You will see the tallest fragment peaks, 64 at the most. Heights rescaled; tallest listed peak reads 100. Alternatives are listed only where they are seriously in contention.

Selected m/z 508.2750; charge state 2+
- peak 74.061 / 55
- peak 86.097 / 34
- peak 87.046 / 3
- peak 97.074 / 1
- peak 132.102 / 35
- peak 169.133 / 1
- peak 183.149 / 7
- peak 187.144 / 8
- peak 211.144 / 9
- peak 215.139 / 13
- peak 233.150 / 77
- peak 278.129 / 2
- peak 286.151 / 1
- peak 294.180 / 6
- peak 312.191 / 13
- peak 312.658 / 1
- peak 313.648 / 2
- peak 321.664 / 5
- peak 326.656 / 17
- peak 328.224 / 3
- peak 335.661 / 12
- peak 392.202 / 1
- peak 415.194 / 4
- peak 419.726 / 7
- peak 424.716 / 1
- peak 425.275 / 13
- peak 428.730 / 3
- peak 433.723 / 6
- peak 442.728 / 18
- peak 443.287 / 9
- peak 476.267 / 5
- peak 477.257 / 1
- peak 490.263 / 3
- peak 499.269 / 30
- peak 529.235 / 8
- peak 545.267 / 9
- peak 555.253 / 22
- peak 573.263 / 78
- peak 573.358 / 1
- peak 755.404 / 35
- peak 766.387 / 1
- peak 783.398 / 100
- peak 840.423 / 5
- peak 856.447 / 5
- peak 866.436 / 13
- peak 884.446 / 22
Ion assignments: 132.102 [y1 +L], 233.150 [y2 +T], 443.287 [y4 +PL], 286.151 [b2 +RE], 415.194 [b3 +E], 573.263 [b5 +GT], 335.661 [b6++ +P], 783.398 [b7 +L], 392.202 [b7++], 884.446 [b8 +T], 442.728 [b8++], 215.139 [y2-H2O], 328.224 [y3-H2O], 425.275 [y4-H2O], 555.253 [b5-H2O], 278.129 [b5-H2O++], 326.656 [b6-H2O++], 866.436 [b8-H2O], 433.723 [b8-H2O++], 545.267 [a5], 755.404 [a7], 856.447 [a8], 499.269 [parent-H2O++], 183.149 [PL-CO internal], 211.144 [PL internal], 294.180 [TPL-H2O internal], 312.191 [TPL internal], 74.061 [immonium T], 86.097 [immonium L/I]
Best match: REEGTPLTL (near certain, 99%)
Modified residues: none
Precursor error: +0.9 ppm
Bonds covered: 6 of 8
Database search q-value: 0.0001
From protein: Nucleolar complex protein 2 homolog (NOC2L, Q9Y3T9)
Taxon: Homo sapiens

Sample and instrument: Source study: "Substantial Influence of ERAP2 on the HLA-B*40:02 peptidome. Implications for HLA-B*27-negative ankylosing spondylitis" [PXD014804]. Origin (species): Homo sapiens. The sample: strain: HMy2.C1R transfected with HLA-B*40:02; material: B lymphoblastoid cells; extract: HLA class I-bound peptides (W6/32 immunoaffinity, acid elution). Sample preparation did not include digestion with a protease. Fragment spectra were generated by HCD and measured on Q Exactive.